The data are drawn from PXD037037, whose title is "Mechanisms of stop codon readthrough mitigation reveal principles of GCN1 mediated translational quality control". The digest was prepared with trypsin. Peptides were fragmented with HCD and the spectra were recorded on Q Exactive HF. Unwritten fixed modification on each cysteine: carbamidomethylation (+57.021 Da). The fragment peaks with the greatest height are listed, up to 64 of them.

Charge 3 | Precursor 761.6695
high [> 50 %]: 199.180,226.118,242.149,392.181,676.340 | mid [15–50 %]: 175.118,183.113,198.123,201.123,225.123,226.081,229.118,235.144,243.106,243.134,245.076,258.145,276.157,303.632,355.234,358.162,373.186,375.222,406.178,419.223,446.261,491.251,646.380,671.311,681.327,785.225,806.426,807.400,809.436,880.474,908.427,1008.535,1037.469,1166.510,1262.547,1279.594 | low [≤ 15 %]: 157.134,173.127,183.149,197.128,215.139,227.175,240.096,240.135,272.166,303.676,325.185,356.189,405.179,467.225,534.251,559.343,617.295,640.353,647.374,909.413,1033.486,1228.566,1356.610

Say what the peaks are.
a2 201.12, b2 229.12, y2-H2O 258.15, y2 276.16, y3 375.22, b3 392.18, y4 446.26, b4 491.25, y5 559.34, y6 646.38, y7 809.44, y8 880.47, y9 1008.54

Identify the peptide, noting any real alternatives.
LDYVSM[+15.9949]M[+15.9949]CNEQAYSLAVEK
Reliability: secure

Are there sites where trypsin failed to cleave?
None.

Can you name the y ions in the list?
y2, y3, y4, y5, y6, y7, y8 and y9.

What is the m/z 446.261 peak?
The ion y4 accounts for m/z 446.261: the last 4 residues (AVEK), charge 1+.

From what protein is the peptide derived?
NADH dehydrogenase [ubiquinone] iron-sulfur protein 2, mitochondrial (NDUFS2, O75306, Homo sapiens), residues 139 to 157.